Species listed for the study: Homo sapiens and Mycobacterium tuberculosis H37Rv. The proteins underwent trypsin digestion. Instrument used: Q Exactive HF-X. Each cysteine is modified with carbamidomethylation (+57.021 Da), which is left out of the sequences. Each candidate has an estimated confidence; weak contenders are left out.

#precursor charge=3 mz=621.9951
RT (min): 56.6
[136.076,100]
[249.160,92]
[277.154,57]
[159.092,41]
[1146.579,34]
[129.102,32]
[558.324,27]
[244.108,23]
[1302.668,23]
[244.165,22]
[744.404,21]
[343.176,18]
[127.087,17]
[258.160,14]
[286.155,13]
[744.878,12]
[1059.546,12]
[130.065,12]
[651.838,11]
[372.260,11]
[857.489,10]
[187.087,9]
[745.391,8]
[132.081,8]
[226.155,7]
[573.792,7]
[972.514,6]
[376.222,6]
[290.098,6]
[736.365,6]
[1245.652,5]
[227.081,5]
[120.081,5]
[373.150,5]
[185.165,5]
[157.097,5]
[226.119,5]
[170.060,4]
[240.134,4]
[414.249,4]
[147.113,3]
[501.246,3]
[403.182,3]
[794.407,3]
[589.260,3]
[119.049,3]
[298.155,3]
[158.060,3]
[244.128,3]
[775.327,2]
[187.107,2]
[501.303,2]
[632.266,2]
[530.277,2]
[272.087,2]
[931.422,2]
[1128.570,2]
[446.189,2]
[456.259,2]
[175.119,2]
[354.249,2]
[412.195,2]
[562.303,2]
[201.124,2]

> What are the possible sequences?
YLVWGVSSDLWGEKPK
Posterior probability: 99%

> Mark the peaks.
136.08 imm. Y, 249.16 a2, 277.15 b2, 159.09 imm. W, 1146.58 y10, 129.10 y1-H2O, 558.32 y5, 244.11 internal WG, 1302.67 y12, 244.17 y2, 744.40 y6, 343.18 internal VWG, 258.16 internal VW-CO, 286.16 internal VW, 744.88 y13²⁺, 1059.55 y9, 651.84 y12²⁺, 372.26 y3, 857.49 y7, 226.16 y2-H2O, 573.79 y10²⁺, 972.51 y8, 376.22 b3, 290.10 internal SSD, 736.37 y13-NH3²⁺, 1245.65 y11, 373.15 internal WGE, 157.10 internal GV, 226.12 internal GVS-H2O, 147.11 y1, 501.25 internal WGEK, 403.18 internal SSDL, 794.41 y14²⁺, 244.13 internal GVS, 187.11 internal VS, 501.30 y4, 530.28 y9²⁺, 272.09 internal SSD-H2O, 1128.57 y10-H2O, 456.26 internal LVWG, 354.25 y3-H2O, 562.30 b4

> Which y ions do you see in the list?
y1, y2, y3, y4, y5, y6, y7, y8, y9, y10, y11, y12, y13 and y14.

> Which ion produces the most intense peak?
That's imm. Y at m/z 136.076, in other words the immonium ion of tyrosine.

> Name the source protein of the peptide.
Complement C3 (C3, Q2UVX4, Bos taurus), residues 1600 to 1615.

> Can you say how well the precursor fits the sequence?
The calculated m/z is 621.9928, so the error is +3.6 ppm.